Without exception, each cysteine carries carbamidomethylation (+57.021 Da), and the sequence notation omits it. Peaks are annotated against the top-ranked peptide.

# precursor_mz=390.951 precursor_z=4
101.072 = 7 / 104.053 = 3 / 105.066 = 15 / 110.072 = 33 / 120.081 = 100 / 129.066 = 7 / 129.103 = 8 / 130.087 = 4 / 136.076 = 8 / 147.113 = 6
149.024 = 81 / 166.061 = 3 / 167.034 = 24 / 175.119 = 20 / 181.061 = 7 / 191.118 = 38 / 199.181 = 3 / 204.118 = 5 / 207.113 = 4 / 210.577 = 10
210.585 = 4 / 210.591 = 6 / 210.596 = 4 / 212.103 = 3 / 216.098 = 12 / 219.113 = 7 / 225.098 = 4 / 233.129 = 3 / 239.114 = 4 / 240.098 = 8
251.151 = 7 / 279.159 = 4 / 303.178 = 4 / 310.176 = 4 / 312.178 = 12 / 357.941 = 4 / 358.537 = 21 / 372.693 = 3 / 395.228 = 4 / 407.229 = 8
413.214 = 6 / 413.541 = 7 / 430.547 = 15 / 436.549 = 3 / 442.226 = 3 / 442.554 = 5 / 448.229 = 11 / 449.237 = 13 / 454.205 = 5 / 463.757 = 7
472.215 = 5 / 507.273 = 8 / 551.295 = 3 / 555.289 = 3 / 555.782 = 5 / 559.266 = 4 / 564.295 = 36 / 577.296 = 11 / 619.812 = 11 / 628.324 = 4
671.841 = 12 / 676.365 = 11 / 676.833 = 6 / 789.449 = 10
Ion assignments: [(175.119, "y1 +R"), (312.178, "y2 +H"), (449.237, "y3 +H"), (577.296, "y4 +Q"), (676.365, "y5 +V"), (789.449, "y6 +L"), (395.228, "y6^2"), (463.757, "y7^2 +H"), (507.273, "y8^2 +S"), (564.295, "y9^2 +N"), (628.324, "y10^2 +Q"), (671.841, "y11^2 +S"), (448.229, "y11^3"), (219.113, "b2 +AF"), (555.289, "y9-H2O^2"), (555.782, "y9-NH3^2"), (619.812, "y10-NH3^2"), (191.118, "a2"), (216.098, "int SQ"), (225.098, "int SH"), (251.151, "int HL"), (101.072, "imm(Q)"), (110.072, "imm(H)"), (120.081, "imm(F)")]
Likeliest peptide: AFSQNSHLVQHHR [99%]
Modified residues: none | Elemental formula: C67H101N25O19 | Theoretical neutral mass: 1559.7706 Da | Matched intensity: 54% | Bond coverage: 11 of 12 | Observed mass: 1559.775 Da | Order taken from the database: A1-F2

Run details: The sample analysed here came from Homo sapiens. Experimental condition: strain: U2OS; material: cells; method: Q Exactive HF; fraction: F5. The protease here was trypsin. Frag. method: HCD.